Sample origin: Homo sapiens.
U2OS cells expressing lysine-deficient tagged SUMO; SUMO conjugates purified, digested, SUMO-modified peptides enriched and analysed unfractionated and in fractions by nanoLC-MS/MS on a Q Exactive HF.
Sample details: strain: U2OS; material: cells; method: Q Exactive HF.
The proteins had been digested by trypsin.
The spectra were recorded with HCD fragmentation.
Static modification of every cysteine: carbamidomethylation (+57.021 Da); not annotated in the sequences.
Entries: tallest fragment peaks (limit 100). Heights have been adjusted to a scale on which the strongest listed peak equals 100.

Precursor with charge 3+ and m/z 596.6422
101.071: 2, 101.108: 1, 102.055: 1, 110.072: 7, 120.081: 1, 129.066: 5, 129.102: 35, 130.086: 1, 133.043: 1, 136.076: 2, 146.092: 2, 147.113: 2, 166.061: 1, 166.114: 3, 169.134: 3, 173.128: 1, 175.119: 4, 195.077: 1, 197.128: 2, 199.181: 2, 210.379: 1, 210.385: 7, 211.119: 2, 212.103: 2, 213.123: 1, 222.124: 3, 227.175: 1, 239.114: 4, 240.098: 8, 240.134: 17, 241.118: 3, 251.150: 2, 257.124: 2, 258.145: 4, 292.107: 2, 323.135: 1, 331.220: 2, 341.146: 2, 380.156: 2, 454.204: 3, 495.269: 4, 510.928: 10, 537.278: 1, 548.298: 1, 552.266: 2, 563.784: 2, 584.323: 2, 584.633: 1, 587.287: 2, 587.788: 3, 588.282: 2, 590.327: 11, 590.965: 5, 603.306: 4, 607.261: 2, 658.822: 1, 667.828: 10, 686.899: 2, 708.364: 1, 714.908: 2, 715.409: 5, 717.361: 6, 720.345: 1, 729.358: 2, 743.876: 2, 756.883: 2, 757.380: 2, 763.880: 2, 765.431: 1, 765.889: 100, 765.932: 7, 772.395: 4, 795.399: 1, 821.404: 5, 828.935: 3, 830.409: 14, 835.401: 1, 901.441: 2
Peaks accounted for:
175.119 y1
607.261 y5
720.345 y6
495.269 y8(2+)
603.306 y10(2+)
667.828 y11(2+)
717.361 y12(2+)
765.889 y13(2+)
510.928 y13(3+)
830.409 y14(2+)
258.145 b2
658.822 y11-18(2+)
756.883 y13-18(2+)
757.380 y13-17(2+)
821.404 y14-18(2+)
240.134 b2-18
241.118 b2-17
101.108 a1
590.965 precursor-17(3+)
169.134 int. PV-28
197.128 int. PV
199.181 int. II-28
227.175 int. II
101.071 imm(Q)
102.055 imm(E)
133.043 imm(C(cam))
Call: KEPVETDRIISQCGR, secure
Mods: only the fixed ones; Precursor error: +2.9 ppm; Share of listed intensity explained: 56%; Bond coverage: 9 of 14; Source protein: Transcription factor Maf (MAF, O75444); Taxon: Homo sapiens; Measured neutral mass: 1786.905 Da